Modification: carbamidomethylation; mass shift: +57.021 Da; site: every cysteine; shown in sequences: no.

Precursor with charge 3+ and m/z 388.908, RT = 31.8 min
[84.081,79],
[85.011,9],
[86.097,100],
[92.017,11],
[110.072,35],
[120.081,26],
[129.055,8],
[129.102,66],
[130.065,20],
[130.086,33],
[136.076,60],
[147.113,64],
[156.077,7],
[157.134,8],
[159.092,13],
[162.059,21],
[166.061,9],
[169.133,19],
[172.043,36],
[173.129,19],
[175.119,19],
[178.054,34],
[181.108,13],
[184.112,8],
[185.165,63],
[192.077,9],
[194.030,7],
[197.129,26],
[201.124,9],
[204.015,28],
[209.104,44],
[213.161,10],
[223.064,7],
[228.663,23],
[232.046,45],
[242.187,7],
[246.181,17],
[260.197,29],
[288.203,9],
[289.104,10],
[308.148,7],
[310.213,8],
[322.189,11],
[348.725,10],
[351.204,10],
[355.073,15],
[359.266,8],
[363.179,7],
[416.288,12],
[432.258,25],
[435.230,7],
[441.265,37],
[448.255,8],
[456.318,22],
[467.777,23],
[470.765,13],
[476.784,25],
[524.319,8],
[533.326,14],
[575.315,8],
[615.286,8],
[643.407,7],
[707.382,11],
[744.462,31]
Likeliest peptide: VIAHTQVGLVK (prob. 0.99)
Elemental formula: C53H93N15O14
Bond coverage: 8 of 10
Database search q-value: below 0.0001
Protein: Ribosomal protein L3 (Esi_0110_0046, D7FHR5)
Neutral mass: 1163.702 Da
Stretches of unproven order: T5-V7
Ion assignments: 147.113 y1 +K, 246.181 y2 +V, 359.266 y3 +L, 416.288 y4 +G, 744.462 y7 +TQV, 441.265 y8 2+ +H, 476.784 y9 2+ +A, 533.326 y10 2+ +I, 213.161 b2 +VI, 129.102 y1-H2O, 130.086 y1-NH3, 432.258 y8-H2O 2+, 467.777 y9-H2O 2+, 524.319 y10-H2O 2+, 185.165 a2, 322.189 internal IAH, 84.081 imm K-NH3, 86.097 imm L/I, 110.072 imm H

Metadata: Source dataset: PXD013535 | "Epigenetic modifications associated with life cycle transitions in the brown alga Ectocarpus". The specimen is from Ectocarpus siliculosus. The sample: strain: Ec32; material: histones from isolated nuclei; extract: acid-extracted histones, SDS-PAGE gel band, protease digest. The peptides come from proteins digested with trypsin. Acquisition: HCD on Q Exactive HF-X.